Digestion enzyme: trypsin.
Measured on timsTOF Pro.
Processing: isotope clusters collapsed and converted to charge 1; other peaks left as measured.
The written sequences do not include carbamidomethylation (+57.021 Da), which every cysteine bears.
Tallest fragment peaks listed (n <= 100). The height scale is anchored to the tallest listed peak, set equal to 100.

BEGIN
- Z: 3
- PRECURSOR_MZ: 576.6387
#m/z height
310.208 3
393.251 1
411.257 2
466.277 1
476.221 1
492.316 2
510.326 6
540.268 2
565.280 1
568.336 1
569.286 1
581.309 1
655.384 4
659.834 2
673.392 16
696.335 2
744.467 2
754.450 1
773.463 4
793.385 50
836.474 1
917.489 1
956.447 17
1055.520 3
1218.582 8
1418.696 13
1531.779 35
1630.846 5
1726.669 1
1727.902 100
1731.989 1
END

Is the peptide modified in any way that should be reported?
None.

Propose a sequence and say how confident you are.
PVLTVYVYPDDKYR
Estimated probability: 0.99

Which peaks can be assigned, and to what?
310.21 b3
393.25 b4-H2O
411.26 b4
466.28 y3
492.32 b5-H2O
510.33 b5
581.31 y4
655.38 b6-H2O
673.39 b6
696.34 y5
754.45 b7-H2O
793.39 y6
956.45 y7
1055.52 y8
1218.58 y9
1418.70 y11
1531.78 y12
1630.85 y13
1727.90 parent